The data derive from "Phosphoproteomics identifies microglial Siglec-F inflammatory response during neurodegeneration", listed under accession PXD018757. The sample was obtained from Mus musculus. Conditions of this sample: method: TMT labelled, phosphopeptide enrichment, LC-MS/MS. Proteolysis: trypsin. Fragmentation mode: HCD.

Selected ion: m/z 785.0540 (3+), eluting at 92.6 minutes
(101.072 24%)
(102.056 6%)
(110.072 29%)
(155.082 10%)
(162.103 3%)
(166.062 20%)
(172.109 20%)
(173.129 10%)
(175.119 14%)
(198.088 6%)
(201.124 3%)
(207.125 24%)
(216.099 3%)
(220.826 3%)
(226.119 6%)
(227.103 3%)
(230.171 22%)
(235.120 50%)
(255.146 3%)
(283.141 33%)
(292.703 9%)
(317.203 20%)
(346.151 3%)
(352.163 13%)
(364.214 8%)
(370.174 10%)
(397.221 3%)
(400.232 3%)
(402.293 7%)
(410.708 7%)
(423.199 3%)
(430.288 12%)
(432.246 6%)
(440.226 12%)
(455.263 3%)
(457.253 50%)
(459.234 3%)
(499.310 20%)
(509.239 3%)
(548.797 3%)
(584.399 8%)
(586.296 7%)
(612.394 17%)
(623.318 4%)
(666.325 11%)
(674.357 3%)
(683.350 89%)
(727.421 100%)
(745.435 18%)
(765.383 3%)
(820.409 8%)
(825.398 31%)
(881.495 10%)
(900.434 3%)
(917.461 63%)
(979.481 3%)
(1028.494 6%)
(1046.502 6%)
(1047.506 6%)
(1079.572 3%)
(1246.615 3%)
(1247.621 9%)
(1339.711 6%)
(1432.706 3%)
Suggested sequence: [TMT6plex]-SLS[Phospho]LDPGQSLEPHPEGPQR
Estimated confidence: confident
Not ruled out: none found
Modified residues: a TMT 6/10/11-plex tag on the N-terminus and phosphorylation on S3 | Elemental formula: C95[13C]4H159N27[15N]O36P | Bonds covered: 13 of 18 | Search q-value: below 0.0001 | Source protein: FYVE, RhoGEF and PH domain-containing protein 1 (Fgd1, P52734) | Protein positions: 114-132 | Observed mass: 2352.140 Da | Order not fixed by the main ion series: S3-D5, P6-G7, S9-L10, P17-Q18
Assigned peaks: immonium Q 101.072, immonium E 102.056, immonium H 110.072, int PG 155.082, int SL-CO 173.129, y1 175.119, int QS-H2O 198.088, int SL 201.124, int PH-CO 207.125, int QS 216.099, int PQ 226.119, int EP 227.103, tag ion 230.171, int PH 235.120, int PGQ 283.141, b1 317.203, int PGQS 370.174, y3 400.232, a2 402.293, y7^2 410.708, b2 430.288, y4-NH3 440.226, y4 457.253, y8^2 459.234, b3-H3PO4 499.310, int PEGPQ 509.239, y5 586.296, b4-H3PO4 612.394, y6-NH3 666.325, y6 683.350, b5-H3PO4 727.421, y7 820.409, b5 825.398, b7-H3PO4 881.495, y8-NH3 900.434, y8 917.461, b7 979.481, y9-H2O 1028.494, y9 1046.502, y9+i 1047.506, y11 1246.615